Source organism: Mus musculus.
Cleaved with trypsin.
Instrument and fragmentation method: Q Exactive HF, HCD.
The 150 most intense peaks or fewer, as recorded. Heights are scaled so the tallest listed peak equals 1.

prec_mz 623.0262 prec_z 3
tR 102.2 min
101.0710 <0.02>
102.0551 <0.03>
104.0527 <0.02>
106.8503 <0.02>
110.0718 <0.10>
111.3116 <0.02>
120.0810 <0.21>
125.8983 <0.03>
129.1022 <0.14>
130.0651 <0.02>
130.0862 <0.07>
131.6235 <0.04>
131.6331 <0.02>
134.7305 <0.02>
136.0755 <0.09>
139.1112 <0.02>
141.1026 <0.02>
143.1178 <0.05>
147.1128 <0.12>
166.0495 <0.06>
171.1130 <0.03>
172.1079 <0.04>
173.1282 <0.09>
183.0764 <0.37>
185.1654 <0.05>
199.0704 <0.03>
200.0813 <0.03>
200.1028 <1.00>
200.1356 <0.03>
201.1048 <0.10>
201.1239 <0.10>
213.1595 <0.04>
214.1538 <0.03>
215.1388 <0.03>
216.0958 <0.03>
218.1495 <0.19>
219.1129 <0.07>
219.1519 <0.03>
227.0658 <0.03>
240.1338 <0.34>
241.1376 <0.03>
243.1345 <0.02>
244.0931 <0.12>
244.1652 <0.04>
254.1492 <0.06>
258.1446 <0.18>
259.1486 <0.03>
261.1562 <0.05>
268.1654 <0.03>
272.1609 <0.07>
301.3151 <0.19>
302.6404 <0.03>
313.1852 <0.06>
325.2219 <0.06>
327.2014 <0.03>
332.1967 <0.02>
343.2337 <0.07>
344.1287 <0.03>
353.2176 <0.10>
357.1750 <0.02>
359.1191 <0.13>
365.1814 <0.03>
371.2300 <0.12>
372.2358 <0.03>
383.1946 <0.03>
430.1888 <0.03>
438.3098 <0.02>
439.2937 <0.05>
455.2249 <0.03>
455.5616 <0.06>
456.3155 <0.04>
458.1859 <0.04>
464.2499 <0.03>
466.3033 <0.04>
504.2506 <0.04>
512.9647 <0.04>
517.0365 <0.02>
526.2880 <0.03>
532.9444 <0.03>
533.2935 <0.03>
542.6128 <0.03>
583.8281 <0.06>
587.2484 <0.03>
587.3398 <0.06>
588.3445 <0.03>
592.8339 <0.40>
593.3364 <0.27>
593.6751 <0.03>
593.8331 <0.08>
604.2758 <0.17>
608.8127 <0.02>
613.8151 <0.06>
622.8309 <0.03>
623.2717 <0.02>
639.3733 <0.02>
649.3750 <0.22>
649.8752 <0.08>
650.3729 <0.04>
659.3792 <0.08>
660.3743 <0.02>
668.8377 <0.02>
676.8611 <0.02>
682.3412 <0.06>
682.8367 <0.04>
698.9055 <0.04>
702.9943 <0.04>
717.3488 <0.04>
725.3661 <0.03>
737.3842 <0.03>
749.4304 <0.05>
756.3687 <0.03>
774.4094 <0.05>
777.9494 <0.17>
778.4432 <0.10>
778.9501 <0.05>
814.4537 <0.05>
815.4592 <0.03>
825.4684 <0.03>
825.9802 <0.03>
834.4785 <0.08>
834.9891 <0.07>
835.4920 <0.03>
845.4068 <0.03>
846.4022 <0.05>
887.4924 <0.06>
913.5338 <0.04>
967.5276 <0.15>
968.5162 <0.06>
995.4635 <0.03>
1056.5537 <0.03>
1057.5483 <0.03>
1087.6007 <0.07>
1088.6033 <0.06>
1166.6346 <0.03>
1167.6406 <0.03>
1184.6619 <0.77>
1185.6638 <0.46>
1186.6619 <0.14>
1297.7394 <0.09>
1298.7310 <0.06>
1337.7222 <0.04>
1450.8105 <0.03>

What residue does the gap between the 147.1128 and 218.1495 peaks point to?
Measured gap 71.0367 versus residue mass 71.0371: a match to alanine (A).

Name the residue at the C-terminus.
Lysine, K.

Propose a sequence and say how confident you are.
AQIGTVLPSLIDRLGDAK (prob. 99%)

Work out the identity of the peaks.
101.0710: imm. Q
129.1022: y1-H2O
130.0862: y1-NH3
143.1178: internal IG-CO
147.1128: y1
171.1130: internal IG
172.1079: a2
183.0764: b2-NH3
185.1654: internal VL-CO
200.1028: b2
201.1048: b2 isotope
201.1239: y2-NH3
213.1595: internal VL
218.1495: y2
219.1519: y2 isotope
240.1338: internal GTV-H2O
241.1376: internal GTV-H2O isotope
243.1345: y5-H2O 2+
244.0931: internal GDA
254.1492: internal IGT-H2O
258.1446: internal GTV
259.1486: internal GTV isotope
272.1609: internal IGT
313.1852: b3
357.1750: internal LGDA
371.2300: internal IGTV
372.2358: internal IGTV isotope
526.2880: internal PSLID
583.8281: y11-H2O 2+
592.8339: y11 2+
593.3364: y11 2+ isotope
593.8331: y11 2+ 2nd isotope
649.3750: y12 2+
649.8752: y12 2+ isotope
650.3729: y12 2+ 2nd isotope
659.3792: y6
698.9055: y13 2+
749.4304: y14 2+
774.4094: y7
777.9494: y15 2+
825.4684: b16 2+
825.9802: y16-NH3 2+
834.4785: y16 2+
887.4924: y8
1087.6007: y10
1088.6033: y10 isotope
1166.6346: y11-H2O
1167.6406: y11-NH3
1184.6619: y11
1185.6638: y11 isotope
1186.6619: y11 2nd isotope
1297.7394: y12

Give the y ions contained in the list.
y1, y2, y6, y7, y8, y10, y11, y12, y13, y14, y15 and y16.